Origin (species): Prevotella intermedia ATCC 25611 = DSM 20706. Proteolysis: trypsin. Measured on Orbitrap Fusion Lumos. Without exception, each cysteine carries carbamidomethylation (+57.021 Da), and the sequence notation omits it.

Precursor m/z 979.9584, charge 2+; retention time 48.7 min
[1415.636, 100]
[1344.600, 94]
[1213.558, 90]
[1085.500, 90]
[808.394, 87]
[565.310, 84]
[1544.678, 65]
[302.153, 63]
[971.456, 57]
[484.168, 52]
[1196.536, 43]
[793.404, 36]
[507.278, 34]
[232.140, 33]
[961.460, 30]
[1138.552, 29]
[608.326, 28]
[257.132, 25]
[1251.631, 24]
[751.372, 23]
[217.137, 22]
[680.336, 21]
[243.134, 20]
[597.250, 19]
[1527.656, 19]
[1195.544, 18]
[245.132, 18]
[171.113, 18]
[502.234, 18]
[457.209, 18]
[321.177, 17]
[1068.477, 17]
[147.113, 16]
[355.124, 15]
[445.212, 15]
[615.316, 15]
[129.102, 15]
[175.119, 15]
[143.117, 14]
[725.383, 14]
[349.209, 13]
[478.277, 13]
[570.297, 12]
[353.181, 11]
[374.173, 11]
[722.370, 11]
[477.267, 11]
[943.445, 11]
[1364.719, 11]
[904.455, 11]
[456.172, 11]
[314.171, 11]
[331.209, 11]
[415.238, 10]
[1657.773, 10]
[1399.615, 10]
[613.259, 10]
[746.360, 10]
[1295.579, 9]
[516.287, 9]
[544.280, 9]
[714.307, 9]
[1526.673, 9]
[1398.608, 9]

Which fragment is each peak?
1415.64 = y(13), 1344.60 = y(12), 1213.56 = y(11), 1085.50 = y(10), 808.39 = y(8), 565.31 = y(5), 1544.68 = y(14), 302.15 = b(3), 971.46 = y(9), 1196.54 = y(11)-NH3, 232.14 = y(2), 751.37 = y(7), 217.14 = int(LM-CO), 680.34 = y(6), 243.13 = int(LE), 1527.66 = y(14)-NH3, 1195.54 = y(11)-H2O, 245.13 = int(LM), 171.11 = b(2), 1068.48 = y(10)-NH3, 445.21 = int(MLEA), 615.32 = b(6), 175.12 = y(1), 143.12 = a(2), 478.28 = y(4), 374.17 = int(MLE), 314.17 = int(LEA), 331.21 = y(3), 415.24 = b(4), 1657.77 = y(15), 1399.62 = y(13)-NH3 13C, 746.36 = b(7), 516.29 = a(5), 544.28 = b(5), 1526.67 = y(14)-H2O, 1398.61 = y(13)-NH3

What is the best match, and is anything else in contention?
GLMLEAMQNYGADSFVGR
Est. probability: 0.99
Next best: n/a

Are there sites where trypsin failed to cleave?
Missed sites: 0.

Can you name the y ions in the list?
y1, y2, y3, y4, y5, y6, y7, y8, y9, y10, y11, y12, y13, y14 and y15.

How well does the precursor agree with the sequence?
The calculated m/z equals 979.9586; accordingly, the error equals -0.2 ppm.

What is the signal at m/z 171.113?
mz=171.113; ion=b(2); description=the first 2 residues (GL), charge 1+